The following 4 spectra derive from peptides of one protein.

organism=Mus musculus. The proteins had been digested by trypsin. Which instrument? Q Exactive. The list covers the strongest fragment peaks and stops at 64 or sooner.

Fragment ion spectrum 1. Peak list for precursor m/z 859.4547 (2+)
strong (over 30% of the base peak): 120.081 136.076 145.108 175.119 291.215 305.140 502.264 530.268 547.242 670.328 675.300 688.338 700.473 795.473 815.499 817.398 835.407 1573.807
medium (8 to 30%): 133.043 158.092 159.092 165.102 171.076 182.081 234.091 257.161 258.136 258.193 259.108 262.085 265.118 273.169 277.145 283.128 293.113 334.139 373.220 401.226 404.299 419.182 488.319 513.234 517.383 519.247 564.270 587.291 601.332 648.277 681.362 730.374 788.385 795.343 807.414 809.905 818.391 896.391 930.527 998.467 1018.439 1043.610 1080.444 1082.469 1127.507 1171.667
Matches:
#1 [iTRAQ4plex]-C[Carbamidomethyl]NQQIDDIVTLVR	99%
Peak identities: 133.04: Imm-C(cam); 145.11: intact tag; 158.09: y1-NH3; 175.12: y1; 257.16: y2-NH3; 277.15: a1; 305.14: b1; 419.18: b2; 488.32: y4; 519.25: a3; 547.24: b3; 675.30: b4; 700.47: y6; 788.39: b5; 815.50: y7; 930.53: y8; 1018.44: b7; 1043.61: y9; 1171.67: y10

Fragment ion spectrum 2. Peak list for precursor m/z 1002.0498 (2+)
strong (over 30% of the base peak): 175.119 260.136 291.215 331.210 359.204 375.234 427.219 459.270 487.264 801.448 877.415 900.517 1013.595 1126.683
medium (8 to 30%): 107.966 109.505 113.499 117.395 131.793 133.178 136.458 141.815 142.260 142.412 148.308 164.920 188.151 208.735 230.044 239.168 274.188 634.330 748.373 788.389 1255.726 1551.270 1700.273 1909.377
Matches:
#1 [iTRAQ4plex]-DVQFNEIIVPTLDTVR	99%
Peak identities: 175.12: y1; 260.14: b1; 274.19: y2; 331.21: a2; 359.20: b2; 375.23: y3; 427.22: int PTLD; 459.27: a3; 487.26: b3; 634.33: b4; 748.37: b5; 801.45: y7; 877.42: b6; 900.52: y8; 1013.60: y9; 1126.68: y10; 1255.73: y11

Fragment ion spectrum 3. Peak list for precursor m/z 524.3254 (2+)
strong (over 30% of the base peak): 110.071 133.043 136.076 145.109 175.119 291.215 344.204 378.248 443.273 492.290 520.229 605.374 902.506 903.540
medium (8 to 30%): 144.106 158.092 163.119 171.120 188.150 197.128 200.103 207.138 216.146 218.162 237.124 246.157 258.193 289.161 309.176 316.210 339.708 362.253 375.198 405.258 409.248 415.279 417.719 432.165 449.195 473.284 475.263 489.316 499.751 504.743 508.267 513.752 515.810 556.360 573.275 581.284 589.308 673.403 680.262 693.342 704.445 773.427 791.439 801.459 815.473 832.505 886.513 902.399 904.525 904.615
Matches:
#1 [iTRAQ4plex]-AQVLNSK[iTRAQ4plex]	99%
Peak identities: 145.11: intact tag; 188.15: a1; 216.15: b1; 291.22: y1; 316.21: a2; 344.20: b2; 378.25: y2; 415.28: a3; 443.27: b3; 475.26: y3-NH3; 492.29: y3; 515.81: precursor-NH3^2; 556.36: b4; 605.37: y4; 704.45: y5; 815.47: y6-NH3; 832.51: y6

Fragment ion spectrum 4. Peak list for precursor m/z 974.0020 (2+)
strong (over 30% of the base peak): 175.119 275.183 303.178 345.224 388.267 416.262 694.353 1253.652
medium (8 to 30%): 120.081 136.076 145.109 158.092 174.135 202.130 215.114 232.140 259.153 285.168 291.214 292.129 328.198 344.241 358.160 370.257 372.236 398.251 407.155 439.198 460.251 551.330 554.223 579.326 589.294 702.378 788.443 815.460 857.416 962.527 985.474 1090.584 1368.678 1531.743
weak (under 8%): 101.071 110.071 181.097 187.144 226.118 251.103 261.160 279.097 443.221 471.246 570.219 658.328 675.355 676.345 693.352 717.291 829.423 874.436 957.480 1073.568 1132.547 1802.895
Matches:
#1 [iTRAQ4plex]-GTIYDYQFILEDLGR	99%
Peak identities: 101.07: Imm-Q; 120.08: Imm-F; 136.08: Imm-Y; 145.11: intact tag; 158.09: y1-NH3; 174.14: a1; 175.12: y1; 202.13: b1; 215.11: y2-NH3; 232.14: y2; 251.10: int YD-CO; 261.16: int FI; 275.18: a2; 279.10: int YD; 285.17: b2-H2O; 292.13: int YQ; 303.18: b2; 328.20: y3-NH3; 345.22: y3; 358.16: int LED; 388.27: a3; 398.25: b3-H2O; 407.16: int DYQ; 416.26: b3; 439.20: int YQF; 443.22: y4-NH3; 460.25: y4; 471.25: int ILED; 551.33: a4; 554.22: int DYQF; 570.22: int YDYQ; 579.33: b4; 589.29: y5; 676.35: b5-H2O; 694.35: b5; 702.38: y6; 815.46: y7; 829.42: a6; 857.42: b6; 957.48: a7; 962.53: y8; 985.47: b7; 1073.57: y9-NH3; 1090.58: y9; 1132.55: b8; 1253.65: y10; 1368.68: y11; 1531.74: y12

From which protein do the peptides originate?
Dynein axonemal heavy chain 7 (Dnah7c, A0A087WR13).